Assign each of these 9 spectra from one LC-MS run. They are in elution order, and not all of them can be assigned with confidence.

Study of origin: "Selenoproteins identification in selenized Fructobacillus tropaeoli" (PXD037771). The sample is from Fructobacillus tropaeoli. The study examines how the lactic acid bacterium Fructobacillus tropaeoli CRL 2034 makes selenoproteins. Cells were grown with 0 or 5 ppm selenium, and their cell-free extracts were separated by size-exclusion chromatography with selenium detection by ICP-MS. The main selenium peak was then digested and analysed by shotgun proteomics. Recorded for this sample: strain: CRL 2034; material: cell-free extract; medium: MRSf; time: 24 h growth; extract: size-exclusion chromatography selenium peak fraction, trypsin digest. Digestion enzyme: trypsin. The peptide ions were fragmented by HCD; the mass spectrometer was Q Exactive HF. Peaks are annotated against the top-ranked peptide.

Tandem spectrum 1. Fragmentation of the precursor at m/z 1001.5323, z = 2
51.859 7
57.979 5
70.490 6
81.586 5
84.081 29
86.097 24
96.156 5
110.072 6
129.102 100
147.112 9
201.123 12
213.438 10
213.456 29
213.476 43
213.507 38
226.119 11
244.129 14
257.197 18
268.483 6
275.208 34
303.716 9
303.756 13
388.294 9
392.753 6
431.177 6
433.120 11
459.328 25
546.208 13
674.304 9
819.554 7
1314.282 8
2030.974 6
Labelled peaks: 147.112 is y1 | 275.208 is y2 | 388.294 is y3 | 459.328 is y4 | 201.123 is b2 | 431.177 is b4 | 546.208 is b5 | 674.304 is b6 | 129.102 is y1-H2O | 257.197 is y2-H2O | 433.120 is internal SDDD | 84.081 is imm K-NH3 | 86.097 is imm L/I
Peptide call: LSDDDKKPTQDALDALKK isolated at M+1
Confidence: probable, 90%

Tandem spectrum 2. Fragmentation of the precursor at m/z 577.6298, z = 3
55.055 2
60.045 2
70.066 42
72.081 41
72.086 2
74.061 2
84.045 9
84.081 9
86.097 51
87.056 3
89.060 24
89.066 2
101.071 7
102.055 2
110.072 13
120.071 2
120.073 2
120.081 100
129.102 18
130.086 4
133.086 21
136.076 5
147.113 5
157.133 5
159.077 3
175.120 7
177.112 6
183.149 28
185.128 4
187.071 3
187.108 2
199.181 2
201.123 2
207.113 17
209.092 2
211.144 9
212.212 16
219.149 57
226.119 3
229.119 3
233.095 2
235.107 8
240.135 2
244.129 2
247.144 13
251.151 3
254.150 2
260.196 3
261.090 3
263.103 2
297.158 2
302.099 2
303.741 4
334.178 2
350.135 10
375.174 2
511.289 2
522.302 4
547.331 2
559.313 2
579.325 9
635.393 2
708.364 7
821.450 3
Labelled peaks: 175.120 is y1 | 522.302 is y4 | 579.325 is y5 | 708.364 is y6 | 821.450 is y7 | 247.144 is b2 | 334.178 is b3 | 559.313 is y10-H2O^2+ | 219.149 is a2 | 159.077 is internal GT | 187.071 is internal DA | 187.108 is internal VS | 207.113 is internal SF-CO | 235.107 is internal SF | 244.129 is internal DK | 263.103 is internal FD | 302.099 is internal DAD | 350.135 is internal SFD | 60.045 is imm S | 72.081 is imm V | 74.061 is imm T | 84.045 is imm E-H2O | 84.081 is imm K-NH3 | 86.097 is imm L/I | 102.055 is imm E | 120.081 is imm F
Peptide call: FVSFDADKLEGTFVR
Confidence: likely, 75%

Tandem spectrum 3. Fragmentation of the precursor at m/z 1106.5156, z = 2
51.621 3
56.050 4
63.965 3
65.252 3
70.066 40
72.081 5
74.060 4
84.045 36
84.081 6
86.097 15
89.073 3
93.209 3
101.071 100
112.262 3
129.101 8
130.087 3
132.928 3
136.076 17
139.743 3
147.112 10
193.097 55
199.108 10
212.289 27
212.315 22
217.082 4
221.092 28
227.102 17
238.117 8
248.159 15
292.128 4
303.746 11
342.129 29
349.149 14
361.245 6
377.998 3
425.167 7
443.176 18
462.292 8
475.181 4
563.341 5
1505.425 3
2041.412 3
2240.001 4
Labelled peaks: 147.112 is y1 | 248.159 is y2 | 361.245 is y3 | 462.292 is y4 | 563.341 is y5 | 221.092 is b2 | 349.149 is b3 | 129.101 is y1-H2O | 130.087 is y1-NH3 | 193.097 is a2 | 342.129 is internal PED | 443.176 is internal PEDT | 475.181 is internal PDFD | 70.066 is imm P | 74.060 is imm T | 84.045 is imm E-H2O | 84.081 is imm K-NH3 | 86.097 is imm L/I | 101.071 is imm Q | 136.076 is imm Y
Peptide call: GYQPEDTPDFDEAALTTLTK
Confidence: probable, 90%

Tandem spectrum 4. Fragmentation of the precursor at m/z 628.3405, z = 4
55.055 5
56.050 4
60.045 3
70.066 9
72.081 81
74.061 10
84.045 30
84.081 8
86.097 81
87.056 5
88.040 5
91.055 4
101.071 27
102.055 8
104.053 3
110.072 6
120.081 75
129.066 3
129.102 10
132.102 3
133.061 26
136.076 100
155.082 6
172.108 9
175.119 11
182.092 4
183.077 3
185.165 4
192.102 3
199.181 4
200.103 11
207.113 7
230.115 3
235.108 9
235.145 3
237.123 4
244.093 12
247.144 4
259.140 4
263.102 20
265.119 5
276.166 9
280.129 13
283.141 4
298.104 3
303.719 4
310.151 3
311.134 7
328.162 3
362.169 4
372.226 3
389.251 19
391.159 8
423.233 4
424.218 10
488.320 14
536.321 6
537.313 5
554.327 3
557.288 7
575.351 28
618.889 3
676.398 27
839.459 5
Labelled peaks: 175.119 is y1 | 276.166 is y2 | 389.251 is y3 | 488.320 is y4 | 575.351 is y5 | 676.398 is y6 | 839.459 is y7 | 200.103 is b2 | 328.162 is b4 | 554.327 is b6 | 259.140 is y2-NH3 | 372.226 is y3-NH3 | 182.092 is b2-H2O | 183.077 is b2-NH3 | 310.151 is b4-H2O | 311.134 is b4-NH3 | 423.233 is b5-H2O | 424.218 is b5-NH3 | 536.321 is b6-H2O | 101.071 is a1 | 172.108 is a2 | 129.066 is internal AG | 207.113 is internal AY-CO | 235.108 is internal AY | 237.123 is internal YT-CO | 244.093 is internal DQ | 247.144 is internal VF | 263.102 is internal FD | 265.119 is internal YT | 362.169 is internal VFD | 391.159 is internal FDQ | 60.045 is imm S | 72.081 is imm V | 74.061 is imm T | 84.045 is imm E-H2O | 84.081 is imm K-NH3 | 86.097 is imm L/I | 88.040 is imm D | 102.055 is imm E | 120.081 is imm F | 136.076 is imm Y
Peptide call: QAGALLKEEGLVFDQAYTSVLTR isolated at M+1
Confidence: probable, 90%

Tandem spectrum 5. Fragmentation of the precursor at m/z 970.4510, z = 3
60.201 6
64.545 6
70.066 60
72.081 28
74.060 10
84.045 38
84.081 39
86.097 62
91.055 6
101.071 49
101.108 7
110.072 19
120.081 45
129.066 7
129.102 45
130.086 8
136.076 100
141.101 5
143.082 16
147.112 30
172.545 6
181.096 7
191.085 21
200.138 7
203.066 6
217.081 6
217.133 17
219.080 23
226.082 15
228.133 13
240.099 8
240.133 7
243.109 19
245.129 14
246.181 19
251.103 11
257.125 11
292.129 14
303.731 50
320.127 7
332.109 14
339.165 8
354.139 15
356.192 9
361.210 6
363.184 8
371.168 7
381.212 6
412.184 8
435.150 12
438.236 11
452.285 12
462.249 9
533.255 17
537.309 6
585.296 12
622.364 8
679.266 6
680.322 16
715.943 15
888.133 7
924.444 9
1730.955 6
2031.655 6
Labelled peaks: 147.112 is y1 | 74.060 is y1^2+ | 246.181 is y2 | 361.210 is y3 | 533.255 is y5 | 680.322 is y6 | 924.444 is y8 | 585.296 is b5 | 129.102 is y1-H2O | 130.086 is y1-NH3 | 101.108 is a1 | 332.109 is internal TDD | 356.192 is internal QNL | 371.168 is internal QQN | 435.150 is internal FGDD | 679.266 is internal PFFGDD | 70.066 is imm P | 72.081 is imm V | 84.045 is imm Q-NH3 | 84.081 is imm K-NH3 | 86.097 is imm L/I | 101.071 is imm Q | 120.081 is imm F | 136.076 is imm Y
Peptide call: KLNNN[Deamidated]GFFTDDYQQNLAPFFGDDVK isolated at M+1
Confidence: possible, 50%
Other contenders: KLN[Deamidated]NNGFFTDDYQQNLAPFFGDDVK isolated at M+1 (unlikely, 5%); KLNN[Deamidated]NGFFTDDYQQNLAPFFGDDVK isolated at M+1 (unlikely, 5%)

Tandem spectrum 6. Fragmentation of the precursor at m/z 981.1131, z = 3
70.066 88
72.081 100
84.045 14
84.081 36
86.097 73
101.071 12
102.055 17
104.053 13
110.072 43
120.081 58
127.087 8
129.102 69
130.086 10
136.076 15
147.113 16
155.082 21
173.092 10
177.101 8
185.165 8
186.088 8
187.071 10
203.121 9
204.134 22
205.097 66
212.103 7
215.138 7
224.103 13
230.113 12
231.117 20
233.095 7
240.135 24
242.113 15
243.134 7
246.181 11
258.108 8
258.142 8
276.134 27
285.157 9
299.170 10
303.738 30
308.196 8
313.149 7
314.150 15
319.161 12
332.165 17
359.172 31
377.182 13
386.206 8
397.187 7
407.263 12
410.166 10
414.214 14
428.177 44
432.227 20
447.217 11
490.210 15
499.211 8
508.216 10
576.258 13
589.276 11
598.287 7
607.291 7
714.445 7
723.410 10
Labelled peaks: 147.113 is y1 | 204.134 is y2 | 319.161 is y3 | 447.217 is y4 | 576.258 is y5 | 205.097 is b2 | 276.134 is b3 | 377.182 is b4 | 607.291 is b6 | 129.102 is y1-H2O | 130.086 is y1-NH3 | 359.172 is b4-H2O | 490.210 is b5-H2O | 589.276 is b6-H2O | 177.101 is a2 | 127.087 is internal PG-CO | 155.082 is internal PG | 173.092 is internal AT | 203.121 is internal MV-CO | 212.103 is internal GAT-H2O | 215.138 is internal IE-CO | 230.113 is internal GAT | 231.117 is internal MV | 233.095 is internal TM | 243.134 is internal IE | 258.108 is internal EQ | 332.165 is internal TMV | 70.066 is imm P | 72.081 is imm V | 84.045 is imm E-H2O | 84.081 is imm K-NH3 | 86.097 is imm L/I | 101.071 is imm Q | 102.055 is imm E | 104.053 is imm M | 110.072 is imm H | 120.081 is imm F
Peptide call: FGATMVMVGSMFAGHDETPGDLIEQDGK isolated at M+1
Confidence: probable, 90%

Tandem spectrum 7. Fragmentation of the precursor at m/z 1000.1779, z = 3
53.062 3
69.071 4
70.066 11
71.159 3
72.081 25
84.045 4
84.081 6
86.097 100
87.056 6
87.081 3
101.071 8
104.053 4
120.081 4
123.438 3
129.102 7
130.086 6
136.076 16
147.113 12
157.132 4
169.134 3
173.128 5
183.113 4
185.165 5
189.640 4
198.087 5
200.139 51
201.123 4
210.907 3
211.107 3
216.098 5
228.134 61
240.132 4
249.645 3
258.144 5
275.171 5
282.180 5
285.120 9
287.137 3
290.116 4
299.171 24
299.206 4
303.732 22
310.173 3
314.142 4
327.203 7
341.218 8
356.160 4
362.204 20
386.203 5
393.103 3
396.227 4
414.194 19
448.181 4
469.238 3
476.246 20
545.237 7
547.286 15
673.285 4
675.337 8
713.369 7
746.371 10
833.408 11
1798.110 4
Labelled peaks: 147.113 is y1 | 275.171 is y2 | 362.204 is y3 | 476.246 is y4 | 547.286 is y5 | 675.337 is y6 | 746.371 is y7 | 833.408 is y8 | 228.134 is b2 | 299.171 is b3 | 414.194 is b4 | 129.102 is y1-H2O | 130.086 is y1-NH3 | 258.144 is y2-NH3 | 211.107 is b2-NH3 | 87.056 is a1 | 200.139 is a2 | 386.203 is a4 | 173.128 is internal SL-CO | 183.113 is internal SL-H2O | 198.087 is internal SQ-H2O | 201.123 is internal SL | 216.098 is internal SQ | 287.137 is internal SAQ | 327.203 is internal NLV | 341.218 is internal INL | 72.081 is imm V | 84.045 is imm Q-NH3 | 84.081 is imm K-NH3 | 86.097 is imm L/I | 101.071 is imm Q | 104.053 is imm M | 136.076 is imm Y
Peptide call: NLADM[Oxidation]QNALYSGASAINLVSLSAQANSQK isolated at M+3
Confidence: likely, 75%
Other contenders: NLADM[Oxidation]QNALYSGASAIN[Deamidated]LVSLSAQANSQK isolated at M+2 (unlikely, 5%); NLADM[Oxidation]QN[Deamidated]ALYSGASAINLVSLSAQANSQK isolated at M+2 (unlikely, 5%)

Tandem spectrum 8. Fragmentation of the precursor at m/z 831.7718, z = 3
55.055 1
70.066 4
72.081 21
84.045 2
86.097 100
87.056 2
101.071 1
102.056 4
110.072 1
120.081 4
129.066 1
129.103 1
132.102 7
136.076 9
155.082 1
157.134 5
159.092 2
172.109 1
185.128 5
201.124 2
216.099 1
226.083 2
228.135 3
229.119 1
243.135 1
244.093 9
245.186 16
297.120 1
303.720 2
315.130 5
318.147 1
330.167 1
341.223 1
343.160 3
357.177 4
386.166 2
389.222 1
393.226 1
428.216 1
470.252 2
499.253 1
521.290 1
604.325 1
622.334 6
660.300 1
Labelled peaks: 132.102 is y1 | 245.186 is y2 | 185.128 is b2 | 393.226 is b4 | 521.290 is b5 | 622.334 is b6 | 604.325 is b6-H2O | 157.134 is a2 | 129.066 is internal GA | 155.082 is internal PG | 201.124 is internal DL-CO | 216.099 is internal EN-CO | 226.083 is internal EN-H2O | 228.135 is internal NL | 229.119 is internal DL | 243.135 is internal LE | 244.093 is internal EN | 297.120 is internal NEA-H2O | 315.130 is internal NEA | 318.147 is internal PGY | 343.160 is internal VGAD | 357.177 is internal LEN | 386.166 is internal NEAA | 428.216 is internal LNEA | 70.066 is imm P | 72.081 is imm V | 84.045 is imm E-H2O | 86.097 is imm L/I | 87.056 is imm N | 101.071 is imm Q | 102.056 is imm E | 110.072 is imm H | 136.076 is imm Y
Peptide call: AIAHQTPGYVGADLENLLNEAALL
Confidence: probable, 90%

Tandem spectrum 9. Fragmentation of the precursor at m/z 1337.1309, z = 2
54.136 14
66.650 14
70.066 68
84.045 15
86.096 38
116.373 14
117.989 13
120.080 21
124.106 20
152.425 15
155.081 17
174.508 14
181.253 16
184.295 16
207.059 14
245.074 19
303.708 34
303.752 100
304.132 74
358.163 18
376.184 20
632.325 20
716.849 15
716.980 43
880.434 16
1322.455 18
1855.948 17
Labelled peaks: -
Peptide call: no confident match